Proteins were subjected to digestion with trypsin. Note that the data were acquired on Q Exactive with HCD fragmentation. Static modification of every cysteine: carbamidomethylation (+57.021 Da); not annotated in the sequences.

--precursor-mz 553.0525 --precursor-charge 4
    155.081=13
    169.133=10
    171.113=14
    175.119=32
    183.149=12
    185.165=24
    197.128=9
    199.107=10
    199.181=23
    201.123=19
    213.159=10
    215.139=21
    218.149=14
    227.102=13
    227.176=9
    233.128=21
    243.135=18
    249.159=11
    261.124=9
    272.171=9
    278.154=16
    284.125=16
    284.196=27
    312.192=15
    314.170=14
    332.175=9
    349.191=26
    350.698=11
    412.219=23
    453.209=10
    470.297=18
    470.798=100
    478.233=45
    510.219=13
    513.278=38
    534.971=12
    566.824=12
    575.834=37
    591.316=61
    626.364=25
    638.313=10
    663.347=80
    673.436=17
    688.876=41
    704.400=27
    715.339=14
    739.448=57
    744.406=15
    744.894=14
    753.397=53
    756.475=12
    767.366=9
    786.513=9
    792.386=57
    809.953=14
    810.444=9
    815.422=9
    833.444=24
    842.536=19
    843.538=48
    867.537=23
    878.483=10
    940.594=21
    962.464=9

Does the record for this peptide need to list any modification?
None.

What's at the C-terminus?
Lysine, K.

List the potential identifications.
RLNEILKPEGPEELIEAMK
Confidence in the match: 0.99

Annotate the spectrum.
| m/z | ion |
|---|---|
| 278.154 | y(2)+ |
| 349.191 | y(3)+ |
| 478.233 | y(4)+ |
| 591.316 | y(5)+ |
| 704.400 | y(6)+ |
| 833.444 | y(7)+ |
| 513.278 | b(4)+ |
| 626.364 | b(5)+ |
| 739.448 | b(6)+ |
| 867.537 | b(7)+ |
| 575.834 | b(10)++ |
| 688.876 | b(12)++ |
| 753.397 | b(13)++ |
| 809.953 | b(14)++ |
| 261.124 | y(2)-NH3+ |
| 566.824 | b(10)-H2O++ |
| 744.406 | b(13)-H2O++ |
| 744.894 | b(13)-NH3++ |
| 284.125 | int. PEG |
| 314.170 | int. IEA |
| 412.219 | int. KPEG |
| 510.219 | int. PEGPE |

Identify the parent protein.
Farnesyl diphosphate synthase (ispA, O66952), residues 14 to 32.

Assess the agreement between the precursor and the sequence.
Expected m/z 553.0529; deviation -0.7 ppm.

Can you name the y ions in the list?
y2, y3, y4, y5, y6 and y7.

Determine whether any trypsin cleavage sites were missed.
The chain stayed uncut after R1, which makes 1.